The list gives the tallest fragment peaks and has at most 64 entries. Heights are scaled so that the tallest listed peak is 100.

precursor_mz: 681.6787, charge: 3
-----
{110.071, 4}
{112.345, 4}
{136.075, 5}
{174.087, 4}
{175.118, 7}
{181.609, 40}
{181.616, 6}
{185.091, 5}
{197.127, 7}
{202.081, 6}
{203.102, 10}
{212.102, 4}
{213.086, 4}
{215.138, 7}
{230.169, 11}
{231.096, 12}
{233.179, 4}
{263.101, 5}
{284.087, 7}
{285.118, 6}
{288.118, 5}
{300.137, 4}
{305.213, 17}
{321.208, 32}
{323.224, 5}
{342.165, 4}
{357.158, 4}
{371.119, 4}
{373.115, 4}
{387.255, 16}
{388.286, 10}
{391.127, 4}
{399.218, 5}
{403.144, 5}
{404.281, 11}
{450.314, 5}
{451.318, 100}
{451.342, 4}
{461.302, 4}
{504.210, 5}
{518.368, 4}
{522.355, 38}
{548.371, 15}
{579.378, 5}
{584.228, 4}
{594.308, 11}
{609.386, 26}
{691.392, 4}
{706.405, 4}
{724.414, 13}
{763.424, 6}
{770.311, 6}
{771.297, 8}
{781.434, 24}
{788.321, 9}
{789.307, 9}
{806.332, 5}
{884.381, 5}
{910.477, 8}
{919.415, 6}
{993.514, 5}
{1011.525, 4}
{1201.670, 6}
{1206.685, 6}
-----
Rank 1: NSTEC(cam)TLILTEGDSAK(tmtpro)
Certainty: very strong
PTMs: carbamidomethylation on C5 and a TMTpro tag on K16; Monoisotopic mass: 2042.0162 Da; Precursor error: -1.0 ppm; Explained intensity: 55%; Cleavages seen: 10 of 15; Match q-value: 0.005; Source protein: DNA topoisomerase 2-alpha (TOP2A, P11388); Organism: Homo sapiens; Observed mass: 2042.014 Da
Explained peaks:
mz,ion
451.318,y1
522.355,y2
609.386,y3
724.414,y4
781.434,y5
910.477,y6
1011.525,y7
202.081,b2
806.332,b7
919.415,b8
706.405,y4-H2O
763.424,y5-H2O
993.514,y7-H2O
285.118,b3-H2O
788.321,b7-H2O
789.307,b7-NH3
174.087,a2
197.127,int(TL-H2O)
203.102,int(TE-CO)
213.086,int(TE-H2O)
215.138,int(TL)
231.096,int(TE)
288.118,int(TEG)
373.115,int(TEC(cam)-H2O)
391.127,int(TEC(cam))
403.144,int(TEGD)
504.210,int(EC(cam)TL)
305.213,cleaved tag

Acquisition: Derived from Homo sapiens. Sample details: material: Merkel cell carcinoma cells. Enzymatic digestion was performed using trypsin. For these measurements the instrument was Orbitrap Eclipse and fragmentation was done by HCD.